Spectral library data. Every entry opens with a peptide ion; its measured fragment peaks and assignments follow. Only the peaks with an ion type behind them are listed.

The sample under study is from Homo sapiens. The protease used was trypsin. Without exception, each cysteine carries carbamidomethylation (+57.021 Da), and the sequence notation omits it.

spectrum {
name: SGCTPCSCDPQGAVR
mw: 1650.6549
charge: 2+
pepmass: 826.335
133.04=84[Imm-C(cam)] 145.06=25[b2] 175.12=35[y1] 230.10=20[internal-PC-CO] 258.09=48[internal-PC] 274.19=22[y2] 277.10=17[a3] 305.09=85[b3] 345.22=12[y3] 402.25=37[y4]
406.14=17[b4] 620.18=76[internal-PCSCD] 627.36=426[y6] 665.29=11[y12-H2O 2+] 742.39=50[y7] 902.42=71[y8] 989.45=169[y9] 1149.48=129[y10] 1228.51=14[y11-H2O] 1229.51=14[y11-NH3]
1246.53=999[y11] 1347.58=102[y12]
}
Probability: 0.99

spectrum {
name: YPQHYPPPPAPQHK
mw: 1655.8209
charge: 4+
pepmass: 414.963
129.10=600[y1-H2O] 130.09=300[y1-NH3] 136.08=999[Imm-Y] 147.11=413[y1] 255.15=111[y4 2+] 284.17=176[y2] 387.72=124[y7 2+] 393.68=243[b6 2+] 442.21=131[b7 2+] 442.71=143[b7 2+ M+1]
509.28=185[y4] 526.25=268[b4] 623.30=141[b11 2+] 677.38=144[y6] 689.30=142[b5]
}
Probability: 0.99

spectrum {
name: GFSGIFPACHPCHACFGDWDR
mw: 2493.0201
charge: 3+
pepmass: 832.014
120.08=219[Imm-F] 175.12=105[y1] 177.10=218[a2] 205.10=94[b2] 258.14=59[internal-SGI] 274.12=36[b3-H2O] 292.13=41[b3] 298.10=20[internal-CH] 329.13=62[internal-PAC] 331.14=114[b4-H2O]
349.15=48[b4] 434.24=95[a5] 444.22=21[b5-H2O] 462.23=44[b5] 466.19=69[internal-PACH] 476.22=140[y3] 648.27=35[y5] 770.81=17[y12-NH3 2+] 795.35=21[y6] 796.35=21[y6 M+1]
955.37=55[y7] 1016.92=55[y16 2+] 1026.41=96[y8] 1102.94=35[b19 2+] 1163.46=27[y9] 1323.50=40[y10] 1420.55=670[y11] 1557.61=87[y12] 1717.64=94[y13] 1788.67=65[y14]
1868.72=26[y15-NH3] 1885.73=999[y15] 2015.79=48[y16-NH3] 2032.80=59[y16] 2202.92=52[y18] 2289.95=65[y19]
}
Probability: 0.99